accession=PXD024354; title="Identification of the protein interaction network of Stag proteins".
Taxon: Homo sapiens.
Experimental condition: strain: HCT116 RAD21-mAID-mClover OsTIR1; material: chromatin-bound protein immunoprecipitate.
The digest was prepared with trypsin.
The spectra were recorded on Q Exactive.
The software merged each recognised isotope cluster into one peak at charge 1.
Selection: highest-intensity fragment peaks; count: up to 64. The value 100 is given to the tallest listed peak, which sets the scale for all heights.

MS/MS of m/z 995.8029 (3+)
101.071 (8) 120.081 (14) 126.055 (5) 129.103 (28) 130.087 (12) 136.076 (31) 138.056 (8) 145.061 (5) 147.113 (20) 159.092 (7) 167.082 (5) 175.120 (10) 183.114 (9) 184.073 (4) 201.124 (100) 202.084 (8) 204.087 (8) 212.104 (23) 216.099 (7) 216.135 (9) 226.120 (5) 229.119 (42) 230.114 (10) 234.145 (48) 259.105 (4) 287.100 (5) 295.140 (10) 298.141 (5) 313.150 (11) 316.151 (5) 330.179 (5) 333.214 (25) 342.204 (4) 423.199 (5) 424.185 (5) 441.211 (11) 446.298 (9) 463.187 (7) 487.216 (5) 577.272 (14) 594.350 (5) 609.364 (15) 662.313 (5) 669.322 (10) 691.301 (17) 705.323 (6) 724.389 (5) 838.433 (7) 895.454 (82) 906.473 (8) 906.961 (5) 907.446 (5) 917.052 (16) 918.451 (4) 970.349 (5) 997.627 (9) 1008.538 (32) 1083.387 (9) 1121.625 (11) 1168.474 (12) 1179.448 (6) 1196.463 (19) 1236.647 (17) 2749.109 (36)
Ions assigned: 101.07 imm Q | 129.10 y1-H2O | 130.09 y1-NH3 | 136.08 imm Y | 145.06 internal GS | 147.11 y1 | 184.07 internal SN-H2O | 201.12 a2 | 202.08 internal SN | 212.10 internal PN | 216.10 internal NT | 216.14 y2-H2O | 229.12 b2 | 230.11 internal TQ | 234.15 y2 | 259.11 internal SNG | 287.10 internal GND | 295.14 internal PNT-H2O | 298.14 b3-H2O | 313.15 internal PNT | 316.15 b3 | 333.21 y3 | 342.20 internal LDL | 441.21 internal PNTQ | 446.30 y4 | 487.22 b5 | 609.36 y5 | 669.32 internal PNTQLD | 724.39 y6 | 838.43 y7 | 895.45 y8 | 1008.54 y9 | 1083.39 b10 | 1121.63 y10 | 1168.47 a11 | 1179.45 b11-NH3 | 1196.46 b11 | 1236.65 y11
Top candidate: DLSNGSEEDNLPNTQLDLLGNDYLVSK with a sodium ion in place of a proton (+21.982 Da); the site is not settled
Confidence: fairly high
From protein: Kinesin-like protein KIF20B (KIF20B, Q96Q89)
Protein's organism: Homo sapiens